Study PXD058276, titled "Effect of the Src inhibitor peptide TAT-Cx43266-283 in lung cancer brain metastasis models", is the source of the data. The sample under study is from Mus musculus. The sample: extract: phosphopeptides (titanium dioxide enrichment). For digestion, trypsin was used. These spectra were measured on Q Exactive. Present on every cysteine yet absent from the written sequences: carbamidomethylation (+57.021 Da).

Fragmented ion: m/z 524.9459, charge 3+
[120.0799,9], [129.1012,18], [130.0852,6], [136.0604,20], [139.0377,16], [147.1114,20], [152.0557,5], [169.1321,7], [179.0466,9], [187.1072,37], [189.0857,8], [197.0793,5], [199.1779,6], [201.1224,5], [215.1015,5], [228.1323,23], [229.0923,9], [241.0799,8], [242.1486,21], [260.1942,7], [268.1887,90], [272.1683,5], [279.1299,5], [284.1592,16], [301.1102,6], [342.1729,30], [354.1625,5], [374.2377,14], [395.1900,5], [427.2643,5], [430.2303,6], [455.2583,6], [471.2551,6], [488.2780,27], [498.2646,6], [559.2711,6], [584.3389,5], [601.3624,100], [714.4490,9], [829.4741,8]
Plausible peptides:
1. STLQEANDILNNLK: confident, 99%
Mods: none
Precursor error: +0.2 ppm
Intensity explained: 49%
From protein: Laminin subunit gamma-1 (Lamc1, P02468)
Organism: Mus musculus
Observed mass: 1571.816 Da
Order not shown by the fragments: S1-T2, L3-Q4, A6-N7
Annotation:
[120.0799,9] unknown, [129.1012,18] y1-H2O+, [130.0852,6] y1-NH3+, [136.0604,20] unknown, [139.0377,16] unknown, [147.1114,20] y1+, [152.0557,5] unknown, [169.1321,7] unknown, [179.0466,9] unknown, [187.1072,37] unknown, [189.0857,8] b2+, [197.0793,5] unknown, [199.1779,6] unknown, [201.1224,5] unknown, [215.1015,5] unknown, [228.1323,23] unknown, [229.0923,9] unknown, [241.0799,8] unknown, [242.1486,21] unknown, [260.1942,7] y2+, [268.1887,90] unknown, [272.1683,5] unknown, [279.1299,5] unknown, [284.1592,16] b3-H2O+, [301.1102,6] AND internal, [342.1729,30] LNN internal, [354.1625,5] unknown, [374.2377,14] y3+, [395.1900,5] unknown, [427.2643,5] unknown, [430.2303,6] b4+, [455.2583,6] ILNN internal, [471.2551,6] y4-NH3+, [488.2780,27] y4+, [498.2646,6] unknown, [559.2711,6] b5+, [584.3389,5] y5-NH3+, [601.3624,100] y5+, [714.4490,9] y6+, [829.4741,8] y7+